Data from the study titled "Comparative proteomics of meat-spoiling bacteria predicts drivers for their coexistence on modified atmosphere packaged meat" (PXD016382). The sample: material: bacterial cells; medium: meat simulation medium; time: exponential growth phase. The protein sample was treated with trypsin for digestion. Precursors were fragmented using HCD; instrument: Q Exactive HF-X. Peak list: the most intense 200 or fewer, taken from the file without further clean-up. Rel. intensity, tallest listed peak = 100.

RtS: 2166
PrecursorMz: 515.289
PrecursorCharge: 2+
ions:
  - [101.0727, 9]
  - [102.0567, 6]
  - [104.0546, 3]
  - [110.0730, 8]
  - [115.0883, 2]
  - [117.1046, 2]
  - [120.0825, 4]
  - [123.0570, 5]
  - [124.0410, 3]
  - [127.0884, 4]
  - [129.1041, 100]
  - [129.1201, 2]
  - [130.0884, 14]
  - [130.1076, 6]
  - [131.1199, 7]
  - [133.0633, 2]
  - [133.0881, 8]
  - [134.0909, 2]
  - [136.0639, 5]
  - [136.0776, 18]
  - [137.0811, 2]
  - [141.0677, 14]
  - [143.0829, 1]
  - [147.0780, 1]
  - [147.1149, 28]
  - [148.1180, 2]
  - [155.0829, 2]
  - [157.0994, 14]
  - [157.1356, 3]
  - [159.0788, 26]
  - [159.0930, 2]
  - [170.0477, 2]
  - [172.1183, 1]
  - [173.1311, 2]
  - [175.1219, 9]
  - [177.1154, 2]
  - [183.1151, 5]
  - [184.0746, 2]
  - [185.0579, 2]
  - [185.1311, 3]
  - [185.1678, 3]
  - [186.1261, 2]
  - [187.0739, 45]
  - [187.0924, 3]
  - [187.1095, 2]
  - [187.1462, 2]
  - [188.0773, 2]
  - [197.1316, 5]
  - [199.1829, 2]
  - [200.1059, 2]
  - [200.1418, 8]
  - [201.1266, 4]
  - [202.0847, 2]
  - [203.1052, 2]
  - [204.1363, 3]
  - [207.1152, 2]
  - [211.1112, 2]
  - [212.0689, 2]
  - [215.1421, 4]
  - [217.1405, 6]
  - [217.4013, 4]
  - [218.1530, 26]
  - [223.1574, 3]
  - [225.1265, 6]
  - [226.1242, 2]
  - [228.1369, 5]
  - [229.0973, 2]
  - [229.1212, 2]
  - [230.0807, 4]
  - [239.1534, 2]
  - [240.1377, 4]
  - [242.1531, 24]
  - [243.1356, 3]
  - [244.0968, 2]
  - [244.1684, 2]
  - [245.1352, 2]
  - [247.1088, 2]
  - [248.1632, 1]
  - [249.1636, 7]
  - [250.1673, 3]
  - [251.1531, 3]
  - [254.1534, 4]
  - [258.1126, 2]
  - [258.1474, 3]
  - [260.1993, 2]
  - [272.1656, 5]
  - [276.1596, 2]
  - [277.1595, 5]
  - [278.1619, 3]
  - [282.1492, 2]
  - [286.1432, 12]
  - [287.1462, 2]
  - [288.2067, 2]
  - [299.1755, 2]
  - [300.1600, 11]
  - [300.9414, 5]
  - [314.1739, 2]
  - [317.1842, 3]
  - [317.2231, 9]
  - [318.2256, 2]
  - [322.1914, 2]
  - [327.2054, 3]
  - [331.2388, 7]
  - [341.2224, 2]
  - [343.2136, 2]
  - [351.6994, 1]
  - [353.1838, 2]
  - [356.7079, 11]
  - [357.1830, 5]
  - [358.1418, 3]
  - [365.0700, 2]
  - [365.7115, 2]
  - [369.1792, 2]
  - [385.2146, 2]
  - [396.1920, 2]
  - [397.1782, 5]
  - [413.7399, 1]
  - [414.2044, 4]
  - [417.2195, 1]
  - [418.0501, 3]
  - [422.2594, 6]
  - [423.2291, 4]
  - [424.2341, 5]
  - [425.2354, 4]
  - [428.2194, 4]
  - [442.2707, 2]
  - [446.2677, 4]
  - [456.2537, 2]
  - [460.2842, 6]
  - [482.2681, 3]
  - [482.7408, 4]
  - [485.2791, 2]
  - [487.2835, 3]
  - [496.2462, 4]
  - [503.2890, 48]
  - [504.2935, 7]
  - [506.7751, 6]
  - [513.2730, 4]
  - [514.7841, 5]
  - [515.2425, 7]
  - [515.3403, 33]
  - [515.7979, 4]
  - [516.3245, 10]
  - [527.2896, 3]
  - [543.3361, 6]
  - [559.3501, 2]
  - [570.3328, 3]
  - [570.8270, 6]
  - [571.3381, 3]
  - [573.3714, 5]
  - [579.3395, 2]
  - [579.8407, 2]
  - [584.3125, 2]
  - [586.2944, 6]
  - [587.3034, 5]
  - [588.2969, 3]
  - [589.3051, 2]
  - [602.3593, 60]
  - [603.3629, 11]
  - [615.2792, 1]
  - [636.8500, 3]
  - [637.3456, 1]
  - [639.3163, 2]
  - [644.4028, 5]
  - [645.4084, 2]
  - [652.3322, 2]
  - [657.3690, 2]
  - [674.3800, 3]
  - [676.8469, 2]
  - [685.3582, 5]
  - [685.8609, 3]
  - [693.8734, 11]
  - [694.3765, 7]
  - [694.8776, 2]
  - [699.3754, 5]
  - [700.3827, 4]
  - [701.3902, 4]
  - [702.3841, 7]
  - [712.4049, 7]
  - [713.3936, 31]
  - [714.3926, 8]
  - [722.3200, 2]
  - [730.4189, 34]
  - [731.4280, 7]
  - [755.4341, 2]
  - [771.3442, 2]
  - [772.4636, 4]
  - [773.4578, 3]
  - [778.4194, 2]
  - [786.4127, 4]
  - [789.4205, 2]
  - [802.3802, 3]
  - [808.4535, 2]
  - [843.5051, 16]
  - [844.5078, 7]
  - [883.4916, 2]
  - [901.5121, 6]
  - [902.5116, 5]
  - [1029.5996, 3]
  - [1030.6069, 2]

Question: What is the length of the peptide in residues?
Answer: Peptide length = 10 residues.

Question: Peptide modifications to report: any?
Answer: No reportable modification.

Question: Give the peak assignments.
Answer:
y1-H2O 129.1041
y6 602.3593
y5 503.2890
b2 187.0739
y7 730.4189
y7-NH3 713.3936
y1 147.1149
a2 159.0788
y2 218.1530
internal IQ 242.1531
y8 843.5051
internal VG 157.0994
y1-NH3 130.0884
internal VGE 286.1432
y6 iso1 603.3629
y7-H2O²⁺ 356.7079
b3 300.1600
Q immonium 101.0727
y3 317.2231
y7-NH3 iso1 714.3926
y2-H2O 200.1418
y7-H2O 712.4049
y7 iso1 731.4280
y5 iso1 504.2935
y8 iso1 844.5078
E immonium 102.0567
internal EI-H2O 225.1265
y8²⁺ 422.2594
y1-H2O iso1 130.1076
precursor-NH3²⁺ 506.7751
internal QV 228.1369
internal GEVA 357.1830
a3 272.1656
b4 428.2194
internal EI-CO 215.1421
y2-NH3 201.1266
y4 446.2677
internal QVGE 414.2044
b5 527.2896
internal EI 243.1356
internal EV-H2O 211.1112
y3 iso1 318.2256
y1 iso1 148.1180
internal IQV 341.2224
internal EV 229.1212
y7²⁺ 365.7115
y5-H2O 485.2791
internal VGEV 385.2146
internal VGE iso1 287.1462
b6 584.3125
b3-H2O 282.1492
y8-NH3²⁺ 413.7399

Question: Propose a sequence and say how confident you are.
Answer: {"GEIQVGEVAK": "99%"}

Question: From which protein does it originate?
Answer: Chaperone protein DnaK (dnaK, A0AAW8R8X6, Carnobacterium divergens), residues 45 to 54 (other genes whose proteins hold it: 1).